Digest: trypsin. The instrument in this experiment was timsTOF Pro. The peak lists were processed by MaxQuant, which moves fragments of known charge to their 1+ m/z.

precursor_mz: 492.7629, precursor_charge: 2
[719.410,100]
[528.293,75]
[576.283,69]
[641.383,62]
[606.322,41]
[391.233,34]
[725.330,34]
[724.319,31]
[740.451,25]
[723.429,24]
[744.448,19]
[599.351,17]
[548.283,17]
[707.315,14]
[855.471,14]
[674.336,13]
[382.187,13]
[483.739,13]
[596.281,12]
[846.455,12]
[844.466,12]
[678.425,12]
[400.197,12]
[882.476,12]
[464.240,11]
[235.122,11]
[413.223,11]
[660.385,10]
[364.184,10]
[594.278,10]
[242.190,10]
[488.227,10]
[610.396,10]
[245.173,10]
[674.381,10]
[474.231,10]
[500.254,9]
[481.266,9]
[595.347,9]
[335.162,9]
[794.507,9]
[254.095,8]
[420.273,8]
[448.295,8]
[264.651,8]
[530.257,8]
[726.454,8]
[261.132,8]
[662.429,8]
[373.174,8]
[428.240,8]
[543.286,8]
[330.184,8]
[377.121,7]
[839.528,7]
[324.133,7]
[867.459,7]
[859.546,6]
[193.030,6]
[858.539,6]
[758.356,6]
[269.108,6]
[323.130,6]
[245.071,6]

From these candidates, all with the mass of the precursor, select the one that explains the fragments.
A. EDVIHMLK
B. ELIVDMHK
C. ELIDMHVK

A, sequence EDVIHMLK. Matched b and y ions per candidate: 9 for A, 2 for B and 2 for C.

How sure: 99%
Marked peaks:
| m/z | ion |
|---|---|
| 528.293 | y4 |
| 576.283 | b5-H2O |
| 641.383 | y5 |
| 391.233 | y3 |
| 725.330 | b6 |
| 740.451 | y6 |
| 723.429 | y6-NH3 |
| 707.315 | b6-H2O |
| 855.471 | y7 |
| 382.187 | IHM internal |
| 594.278 | b5 |
| 264.651 | y4(2+) |
| 428.240 | y7(2+) |